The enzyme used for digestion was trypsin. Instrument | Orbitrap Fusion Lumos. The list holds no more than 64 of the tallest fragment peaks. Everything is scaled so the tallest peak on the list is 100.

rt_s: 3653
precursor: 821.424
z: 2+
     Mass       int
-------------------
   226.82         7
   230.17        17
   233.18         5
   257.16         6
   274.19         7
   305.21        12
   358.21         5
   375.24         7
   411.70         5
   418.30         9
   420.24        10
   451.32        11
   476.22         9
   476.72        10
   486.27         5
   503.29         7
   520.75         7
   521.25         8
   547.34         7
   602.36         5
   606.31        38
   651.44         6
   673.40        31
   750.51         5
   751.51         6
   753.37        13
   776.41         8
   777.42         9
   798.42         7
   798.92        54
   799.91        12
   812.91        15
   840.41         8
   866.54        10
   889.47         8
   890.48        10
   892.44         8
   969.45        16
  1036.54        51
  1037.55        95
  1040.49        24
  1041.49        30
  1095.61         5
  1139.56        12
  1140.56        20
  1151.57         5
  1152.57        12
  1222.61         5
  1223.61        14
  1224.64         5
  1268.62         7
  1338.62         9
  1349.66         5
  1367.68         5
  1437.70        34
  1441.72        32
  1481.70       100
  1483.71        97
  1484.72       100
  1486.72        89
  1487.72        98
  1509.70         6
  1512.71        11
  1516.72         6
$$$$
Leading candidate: [+304.2071]-S[+27.9949]ADFSEAVQTVR 0.90
PTMs: a TMTpro tag on the N-terminus and formylation on S1
Intensity explained: 25%
Taxon: Bdellovibrio bacteriovorus
Neutral mass: 1640.833 Da
Stretches of unproven order: V11-R12
Matched peaks: 274.19 (y_2), 375.24 (y_3), 503.29 (y_4), 602.36 (y_5), 673.40 (y_6), 889.47 (y_8), 1036.54 (y_9), 1151.57 (y_10), 1222.61 (y_11), 420.24 (b_1), 606.31 (b_3), 753.37 (b_4), 840.41 (b_5), 969.45 (b_6), 1040.49 (b_7), 1139.56 (b_8), 257.16 (y_2-NH3), 358.21 (y_3-NH3), 486.27 (y_4-NH3), 812.91 (parent-NH3++), 305.21 (whole tag), 1041.49 (b_7 isotope)